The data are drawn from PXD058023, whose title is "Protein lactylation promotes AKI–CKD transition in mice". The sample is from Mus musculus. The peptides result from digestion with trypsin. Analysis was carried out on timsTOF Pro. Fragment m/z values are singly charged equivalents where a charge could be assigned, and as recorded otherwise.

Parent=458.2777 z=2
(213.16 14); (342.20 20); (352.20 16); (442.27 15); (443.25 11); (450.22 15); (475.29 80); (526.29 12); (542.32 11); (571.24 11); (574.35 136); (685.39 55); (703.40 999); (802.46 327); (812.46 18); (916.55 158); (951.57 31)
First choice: IVEVK[+86.0368]NK, medium; else IVEVKNK[+86.0368], very low
Source protein: Lon protease homolog, mitochondrial (Lonp1, Q8CGK3) | Observed mass: 914.541 Da
Annotation, taking the likeliest candidate: 213.16 [b2]; 342.20 [b3]; 352.20 [y5 2+]; 443.25 [int EVK[+86.0368]]; 475.29 [y3]; 542.32 [int VEVK[+86.0368]]; 574.35 [y4]; 685.39 [y5-H2O]; 703.40 [y5]; 802.46 [y6]